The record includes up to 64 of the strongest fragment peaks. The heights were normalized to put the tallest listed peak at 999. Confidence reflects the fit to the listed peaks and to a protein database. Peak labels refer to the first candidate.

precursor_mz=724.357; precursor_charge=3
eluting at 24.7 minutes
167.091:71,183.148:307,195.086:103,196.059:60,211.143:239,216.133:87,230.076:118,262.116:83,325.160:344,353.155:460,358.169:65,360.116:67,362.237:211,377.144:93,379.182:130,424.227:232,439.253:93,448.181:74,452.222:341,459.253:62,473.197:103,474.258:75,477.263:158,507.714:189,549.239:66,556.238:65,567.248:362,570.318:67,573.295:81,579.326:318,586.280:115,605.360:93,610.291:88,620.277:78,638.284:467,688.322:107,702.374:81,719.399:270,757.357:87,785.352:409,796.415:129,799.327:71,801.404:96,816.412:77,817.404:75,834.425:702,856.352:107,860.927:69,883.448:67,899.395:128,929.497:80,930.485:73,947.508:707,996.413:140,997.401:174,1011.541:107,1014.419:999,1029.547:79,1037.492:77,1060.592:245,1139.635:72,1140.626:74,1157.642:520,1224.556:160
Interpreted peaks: 167.09 = GH-CO internal | 183.15 = PL-CO internal | 195.09 = GH internal | 211.14 = PL internal | 216.13 = SK internal | 230.08 = ND internal | 262.12 = FN internal | 325.16 = a4 | 353.16 = b4 | 358.17 = DNK internal | 362.24 = y3 | 377.14 = FND internal | 424.23 = a5 | 439.25 = DPLI internal | 448.18 = DAFN internal | 452.22 = b5 | 459.25 = y4-H2O | 473.20 = DNKD internal | 474.26 = y8 2+ | 477.26 = y4 | 507.71 = b10 2+ | 549.24 = b6-H2O | 556.24 = b11 2+ | 567.25 = b6 | 570.32 = y10-H2O 2+ | 579.33 = y10 2+ | 605.36 = y5 | 610.29 = a7 | 620.28 = b7-H2O | 638.28 = b7 | 702.37 = y6-NH3 | 719.40 = y6 | 757.36 = a8 | 785.35 = b8 | 816.41 = y7-H2O | 817.40 = y7-NH3 | 834.43 = y7 | 899.40 = b9 | 929.50 = y8-H2O | 930.49 = y8-NH3 | 947.51 = y8 | 996.41 = b10-H2O | 997.40 = b10-NH3 | 1014.42 = b10 | 1060.59 = y9 | 1139.64 = y10-H2O | 1140.63 = y10-NH3 | 1157.64 = y10 | 1224.56 = b12
Leading candidate: ASGHVDAFNDPLIDNKDSKK [0.99]
Molecular formula: C93H147N27O33 | Explained intensity: 88% | Cleavages seen: 14 of 19 | From protein: Glycine--tRNA ligase (glyQS, A5FLU2) | Protein positions: 79-98 | Protein's organism: Flavobacterium johnsoniae | Observed mass: 2170.049 Da

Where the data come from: The origin of the sample is Flavobacterium johnsoniae UW101. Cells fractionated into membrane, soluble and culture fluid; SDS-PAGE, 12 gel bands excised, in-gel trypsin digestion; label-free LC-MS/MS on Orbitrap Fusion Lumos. Sample details: strain: UW101; material: soluble fraction; extract: SDS-PAGE gel bands, trypsin digest. Digestion enzyme: trypsin. These spectra were measured on Orbitrap Fusion Lumos.